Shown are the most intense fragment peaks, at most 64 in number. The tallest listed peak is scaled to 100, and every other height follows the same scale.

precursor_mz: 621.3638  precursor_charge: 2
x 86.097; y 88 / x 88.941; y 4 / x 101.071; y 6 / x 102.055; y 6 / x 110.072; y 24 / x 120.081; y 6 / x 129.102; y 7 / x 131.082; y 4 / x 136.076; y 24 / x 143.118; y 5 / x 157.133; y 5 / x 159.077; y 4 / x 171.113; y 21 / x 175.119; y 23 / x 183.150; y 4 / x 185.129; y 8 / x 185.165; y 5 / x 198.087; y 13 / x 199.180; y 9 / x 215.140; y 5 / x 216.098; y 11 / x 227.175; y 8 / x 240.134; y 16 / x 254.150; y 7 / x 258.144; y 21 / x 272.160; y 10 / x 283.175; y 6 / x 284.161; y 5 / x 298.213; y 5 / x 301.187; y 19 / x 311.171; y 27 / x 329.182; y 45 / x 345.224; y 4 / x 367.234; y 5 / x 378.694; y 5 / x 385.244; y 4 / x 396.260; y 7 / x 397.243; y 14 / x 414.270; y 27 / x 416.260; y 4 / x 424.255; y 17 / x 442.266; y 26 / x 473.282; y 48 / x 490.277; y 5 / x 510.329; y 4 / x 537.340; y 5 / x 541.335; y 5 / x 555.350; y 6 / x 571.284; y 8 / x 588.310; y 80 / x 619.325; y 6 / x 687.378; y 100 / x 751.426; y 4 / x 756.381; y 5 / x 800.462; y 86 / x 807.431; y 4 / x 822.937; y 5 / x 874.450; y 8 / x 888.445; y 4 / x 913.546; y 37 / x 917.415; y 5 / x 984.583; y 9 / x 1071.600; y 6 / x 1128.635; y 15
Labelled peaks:
175.119  y1 +R
345.224  y3 +GL
416.260  y4 +A
473.282  y5 +G
588.310  y6 +N(deam)
687.378  y7 +V
800.462  y8 +L
913.546  y9 +L
984.583  y10 +A
1128.635  y12 +GS
171.113  b2 +IG
258.144  b3 +S
329.182  b4 +A
442.266  b5 +L
555.350  b6 +L
571.284  y6-NH3
240.134  b3-H2O
311.171  b4-H2O
424.255  b5-H2O
537.340  b6-H2O
143.118  a2
301.187  a4
414.270  a5
131.082  int. SA-CO
157.133  int. AL-CO
159.077  int. SA
185.129  int. AL
198.087  int. GSA-H2O
199.180  int. LL-CO
216.098  int. GSA
227.175  int. LL
254.150  int. SAL-H2O
272.160  int. SAL
298.213  int. ALL
385.244  int. SALL
86.097  imm. L/I
Peptide candidates:
* IGSALLVN(deam)GAGLR (near certain)
Formula: C54H96N16O17
Explained intensity: 81%
Bond coverage: 11 of 12
Source protein: Glutamate 5-kinase (proB, A1B9C7)
Protein's organism: Paracoccus denitrificans
Residues whose order the peaks leave open: G11-L12

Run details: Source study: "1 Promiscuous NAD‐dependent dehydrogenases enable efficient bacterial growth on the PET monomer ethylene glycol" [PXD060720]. Organism(s): Paracoccus denitrificans SD1. Sample details: material: cells. Digestion: trypsin. Which instrument and fragmentation? Orbitrap Exploris 480 and HCD.